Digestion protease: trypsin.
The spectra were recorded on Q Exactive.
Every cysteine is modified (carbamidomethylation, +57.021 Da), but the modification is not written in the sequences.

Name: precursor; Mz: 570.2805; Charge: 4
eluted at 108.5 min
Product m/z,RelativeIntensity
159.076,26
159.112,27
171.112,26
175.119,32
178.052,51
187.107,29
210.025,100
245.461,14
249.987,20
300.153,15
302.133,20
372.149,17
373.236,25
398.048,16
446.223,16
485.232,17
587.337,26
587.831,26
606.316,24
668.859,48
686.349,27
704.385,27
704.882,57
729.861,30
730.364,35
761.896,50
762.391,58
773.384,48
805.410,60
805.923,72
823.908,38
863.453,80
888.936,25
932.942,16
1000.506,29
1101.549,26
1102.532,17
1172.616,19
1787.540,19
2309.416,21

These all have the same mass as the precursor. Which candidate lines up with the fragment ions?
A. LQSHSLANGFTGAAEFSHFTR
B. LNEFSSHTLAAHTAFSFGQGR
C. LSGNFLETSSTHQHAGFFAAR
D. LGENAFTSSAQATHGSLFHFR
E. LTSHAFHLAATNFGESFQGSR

Answer: D
Looking at matched b and y ions, we get 1 for A, 1 for B, 1 for C, 14 for D and 1 for E.

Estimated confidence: high, 99%
Assigned peaks: 175.119 = y1, 606.316 = y4, 863.453 = y7, 1000.506 = y8, 1101.549 = y9, 1172.616 = y10, 686.349 = y12^2, 729.861 = y13^2, 773.384 = y14^2, 823.908 = y15^2, 932.942 = y17^2, 171.112 = b2, 300.153 = b3, 485.232 = b5, 888.936 = y16-17^2, 372.149 = GENA internal, 730.364 = y13^2 M+1